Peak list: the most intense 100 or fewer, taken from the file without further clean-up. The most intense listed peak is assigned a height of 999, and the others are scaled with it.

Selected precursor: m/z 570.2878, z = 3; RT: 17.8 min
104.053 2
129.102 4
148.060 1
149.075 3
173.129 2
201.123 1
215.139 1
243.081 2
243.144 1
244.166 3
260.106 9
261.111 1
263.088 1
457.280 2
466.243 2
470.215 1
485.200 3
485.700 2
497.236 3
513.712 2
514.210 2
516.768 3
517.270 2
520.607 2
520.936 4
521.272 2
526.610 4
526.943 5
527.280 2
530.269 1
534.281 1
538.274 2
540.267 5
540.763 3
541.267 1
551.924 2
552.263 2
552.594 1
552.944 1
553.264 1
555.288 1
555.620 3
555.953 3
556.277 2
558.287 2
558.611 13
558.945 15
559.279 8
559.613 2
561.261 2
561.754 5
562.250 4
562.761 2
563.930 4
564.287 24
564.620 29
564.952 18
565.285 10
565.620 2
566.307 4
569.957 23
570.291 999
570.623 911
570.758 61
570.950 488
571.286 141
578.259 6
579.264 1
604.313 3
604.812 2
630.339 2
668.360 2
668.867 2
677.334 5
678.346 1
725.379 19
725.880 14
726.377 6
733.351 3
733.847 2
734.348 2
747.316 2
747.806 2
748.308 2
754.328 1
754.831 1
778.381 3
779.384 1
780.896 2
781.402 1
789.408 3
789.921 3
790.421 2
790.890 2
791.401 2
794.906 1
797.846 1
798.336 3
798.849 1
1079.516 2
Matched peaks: 104.053 M immonium, 129.102 y1-H2O, 173.129 TV-CO internal, 201.123 TV internal, 243.081 b2-NH3, 243.144 NK internal, 244.166 y2, 260.106 b2, 261.111 b2 isotope, 466.243 b8 2+, 516.768 b9 2+, 517.270 b9 2+ isotope, 526.610 y14 3+, 526.943 y14 3+ isotope, 527.280 y14 3+ 2nd isotope, 540.267 y10 2+, 564.287 precursor-H2O 3+, 564.620 precursor-NH3 3+, 564.952 precursor-NH3 3+ isotope, 565.285 precursor-NH3 3+ 2nd isotope, 565.620 precursor-NH3 3+ 3rd isotope, 566.307 b10 2+, 570.291 precursor 3+, 570.623 precursor 3+ isotope, 578.259 y5, 579.264 y5 isotope, 604.313 y11 2+, 604.812 y11 2+ isotope, 630.339 b5, 668.360 y12 2+, 668.867 y12 2+ isotope, 677.334 y6, 725.379 y13 2+, 725.880 y13 2+ isotope, 726.377 y13 2+ 2nd isotope, 733.351 b13 2+, 733.847 b13 2+ isotope, 734.348 b13 2+ 2nd isotope, 778.381 y7, 779.384 y7 isotope, 780.896 y14-NH3 2+, 781.402 y14-NH3 2+ isotope, 789.408 y14 2+, 1079.516 y10
First choice: MQNKKPGFTVSC[Carbamidomethyl]SPK
Est. probability: 0.99
Theoretical neutral mass: 1707.8436 Da; Error: -1.2 ppm; Share of listed intensity explained: 71%; Bond coverage: 9 of 14

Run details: Sample conditions: run type: standard. Fragment ions were generated by HCD. No biological sample was used; the peptides were synthesised.